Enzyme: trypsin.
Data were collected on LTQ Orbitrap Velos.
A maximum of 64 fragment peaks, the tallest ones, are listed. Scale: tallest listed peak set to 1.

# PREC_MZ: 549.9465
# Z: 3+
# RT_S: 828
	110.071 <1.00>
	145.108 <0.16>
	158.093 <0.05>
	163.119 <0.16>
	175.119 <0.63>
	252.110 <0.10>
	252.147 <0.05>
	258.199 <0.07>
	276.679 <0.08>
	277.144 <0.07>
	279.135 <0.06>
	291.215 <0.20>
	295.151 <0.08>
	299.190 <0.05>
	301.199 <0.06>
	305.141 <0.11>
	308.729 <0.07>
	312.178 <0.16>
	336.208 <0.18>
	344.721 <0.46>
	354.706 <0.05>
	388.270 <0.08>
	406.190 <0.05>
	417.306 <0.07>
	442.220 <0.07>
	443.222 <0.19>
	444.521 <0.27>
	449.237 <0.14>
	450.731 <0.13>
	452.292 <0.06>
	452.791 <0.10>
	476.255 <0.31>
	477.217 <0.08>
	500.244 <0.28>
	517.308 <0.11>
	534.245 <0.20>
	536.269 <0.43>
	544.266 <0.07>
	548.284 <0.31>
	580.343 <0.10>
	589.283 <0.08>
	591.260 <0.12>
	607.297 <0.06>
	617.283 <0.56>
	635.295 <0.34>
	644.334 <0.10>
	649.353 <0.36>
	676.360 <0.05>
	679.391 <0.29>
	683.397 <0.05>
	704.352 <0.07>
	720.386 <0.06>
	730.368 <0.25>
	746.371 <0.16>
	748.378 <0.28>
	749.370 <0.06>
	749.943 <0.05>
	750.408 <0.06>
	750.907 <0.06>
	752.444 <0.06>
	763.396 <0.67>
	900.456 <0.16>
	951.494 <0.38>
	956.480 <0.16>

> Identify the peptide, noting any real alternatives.
(itraq4)-C(cam)TAGTLHNLSHHR [0.99]

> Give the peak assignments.
  110.071 Imm-H
  145.108 tag ion
  158.093 y1-NH3
  175.119 y1
  252.110 internal-HN
  277.144 a1
  295.151 y2-NH3
  305.141 b1
  312.178 y2
  406.190 b2
  442.220 y7-NH3++
  443.222 b7++
  449.237 y3
  450.731 y7++
  500.244 b8++
  534.245 b4
  536.269 y4
  544.266 precursor-NH3+++
  607.297 a5
  617.283 b5-H2O
  635.295 b5
  649.353 y5
  720.386 a6
  730.368 b6-H2O
  746.371 y6-NH3
  748.378 b6
  749.370 b6 isotope
  763.396 y6
  900.456 y7

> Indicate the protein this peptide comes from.
Catenin beta-1 (CTNNB1, P35222), residues 213 to 225.